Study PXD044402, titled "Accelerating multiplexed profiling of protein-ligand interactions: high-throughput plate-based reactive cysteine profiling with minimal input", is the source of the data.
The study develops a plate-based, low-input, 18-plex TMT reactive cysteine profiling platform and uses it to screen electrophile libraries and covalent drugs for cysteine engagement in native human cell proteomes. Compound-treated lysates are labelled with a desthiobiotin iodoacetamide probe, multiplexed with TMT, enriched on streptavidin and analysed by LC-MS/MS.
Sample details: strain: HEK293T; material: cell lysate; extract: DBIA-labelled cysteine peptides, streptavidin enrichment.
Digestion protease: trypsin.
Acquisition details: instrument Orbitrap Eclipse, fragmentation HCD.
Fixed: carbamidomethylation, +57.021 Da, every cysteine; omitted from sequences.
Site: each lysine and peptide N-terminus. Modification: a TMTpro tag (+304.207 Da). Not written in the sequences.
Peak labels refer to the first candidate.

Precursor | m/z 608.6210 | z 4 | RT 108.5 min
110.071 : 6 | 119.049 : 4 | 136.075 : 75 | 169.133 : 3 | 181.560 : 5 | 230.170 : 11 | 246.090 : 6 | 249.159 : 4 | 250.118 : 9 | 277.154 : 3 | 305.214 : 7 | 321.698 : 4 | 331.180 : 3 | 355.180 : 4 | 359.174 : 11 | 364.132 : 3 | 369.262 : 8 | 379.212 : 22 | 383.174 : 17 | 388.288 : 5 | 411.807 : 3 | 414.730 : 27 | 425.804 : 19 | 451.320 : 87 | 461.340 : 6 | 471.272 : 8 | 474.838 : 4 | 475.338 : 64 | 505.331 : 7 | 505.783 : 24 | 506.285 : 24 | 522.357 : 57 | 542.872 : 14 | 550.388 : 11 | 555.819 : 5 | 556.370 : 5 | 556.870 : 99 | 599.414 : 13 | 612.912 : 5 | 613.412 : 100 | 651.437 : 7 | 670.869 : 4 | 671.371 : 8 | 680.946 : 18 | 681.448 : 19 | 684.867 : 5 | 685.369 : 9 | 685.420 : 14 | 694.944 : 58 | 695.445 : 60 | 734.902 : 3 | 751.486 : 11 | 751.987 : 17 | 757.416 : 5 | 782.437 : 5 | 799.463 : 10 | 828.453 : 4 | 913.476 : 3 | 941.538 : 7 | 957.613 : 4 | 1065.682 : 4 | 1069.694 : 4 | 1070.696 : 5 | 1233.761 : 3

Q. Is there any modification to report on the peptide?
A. No.

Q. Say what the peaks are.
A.
| m/z | ion |
|---|---|
| 136.075 | imm(Y) |
| 246.090 | internal-MN |
| 249.159 | internal-YL-CO |
| 277.154 | internal-YL |
| 305.214 | intact tag |
| 359.174 | internal-LMN |
| 369.262 | b1^2 |
| 425.804 | b2^2 |
| 451.320 | y1 |
| 475.338 | b3^2 |
| 505.331 | y2-NH3 |
| 522.357 | y2 |
| 556.870 | b4^2 |
| 613.412 | b5^2 |
| 685.420 | y3 |
| 694.944 | b6^2 |
| 695.445 | b6^2 M+1 |
| 751.486 | b7^2 |
| 751.987 | b7^2 M+1 |
| 782.437 | y4-NH3 |
| 799.463 | y4 |
| 913.476 | y5-NH3 |

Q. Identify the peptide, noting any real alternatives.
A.
- KLVYLYLMNYAK, probability 99%

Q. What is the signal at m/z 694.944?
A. The peak at m/z 694.944 is assigned to b6^2, which represents the first 6 residues (KLVYLY), charge 2+.

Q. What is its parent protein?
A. AP-1 complex subunit beta-1 (AP1B1, Q10567), residues 67 to 78; number of other genes with the same peptide: 1.